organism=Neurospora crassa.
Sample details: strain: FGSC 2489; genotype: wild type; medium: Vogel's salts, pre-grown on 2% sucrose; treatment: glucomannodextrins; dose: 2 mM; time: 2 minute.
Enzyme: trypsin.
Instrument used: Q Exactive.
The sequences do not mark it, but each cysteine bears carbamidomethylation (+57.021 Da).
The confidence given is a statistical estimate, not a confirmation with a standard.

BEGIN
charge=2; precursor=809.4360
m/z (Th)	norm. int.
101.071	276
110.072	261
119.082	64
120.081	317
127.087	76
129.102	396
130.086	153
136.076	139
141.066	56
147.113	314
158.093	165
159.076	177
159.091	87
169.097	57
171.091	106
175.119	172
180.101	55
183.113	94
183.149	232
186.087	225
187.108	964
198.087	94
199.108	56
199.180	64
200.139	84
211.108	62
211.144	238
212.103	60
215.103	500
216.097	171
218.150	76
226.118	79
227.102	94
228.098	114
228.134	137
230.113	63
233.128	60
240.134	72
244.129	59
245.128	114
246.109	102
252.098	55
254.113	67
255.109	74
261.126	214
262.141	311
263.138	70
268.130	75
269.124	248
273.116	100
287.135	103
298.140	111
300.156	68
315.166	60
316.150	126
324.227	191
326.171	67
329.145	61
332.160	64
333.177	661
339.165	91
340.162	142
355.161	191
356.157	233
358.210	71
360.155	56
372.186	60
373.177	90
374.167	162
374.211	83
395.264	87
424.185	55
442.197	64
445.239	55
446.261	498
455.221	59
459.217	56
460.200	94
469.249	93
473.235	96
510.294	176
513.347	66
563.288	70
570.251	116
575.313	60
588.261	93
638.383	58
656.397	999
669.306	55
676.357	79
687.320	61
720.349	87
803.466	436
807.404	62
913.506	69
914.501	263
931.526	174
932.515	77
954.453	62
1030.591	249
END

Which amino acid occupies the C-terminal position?
Lysine, i.e. K.

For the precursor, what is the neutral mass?
That works out to 1616.857 Da: (m/z − 1.00728) × 2.

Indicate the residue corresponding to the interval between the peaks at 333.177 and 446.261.
It works out to 113.084, which fits leucine or isoleucine (L/I) (residue mass 113.084).

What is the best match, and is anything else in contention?
DVTGSQVQFPIIADK
Certainty: strong

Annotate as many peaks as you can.
y6 = 656.397, a2 = 187.108, y3 = 333.177, b2 = 215.103, y4 = 446.261, y7 = 803.466, y1-18 = 129.102, F immonium = 120.081, y1 = 147.113, y2 = 262.141, Q immonium = 101.071, y8-17 = 914.501, y9 = 1030.591, int. PI = 211.144, int. PI-28 = 183.149, b4-18 = 355.161, int. PII = 324.227, int. TG = 159.076, int. PIIAD = 510.294, y8 = 931.526, int. SQ = 216.097, int. TGSQ = 374.167, y1-17 = 130.086, int. QV = 228.134, b3 = 316.150, b6-18 = 570.251, int. FP = 245.128, int. TGS-18 = 228.098, b3-18 = 298.140, int. TGS = 246.109, b5 = 460.200, int. SQ-18 = 198.087, b6 = 588.261, int. PIIA = 395.264, int. QV-28 = 200.139, int. FPI = 358.210, y8-18 = 913.506, int. IAD = 300.156, b5-18 = 442.197, int. GSQV = 372.186, y3-18 = 315.166, y2-18 = 244.129, y6-18 = 638.383, int. TG-18 = 141.066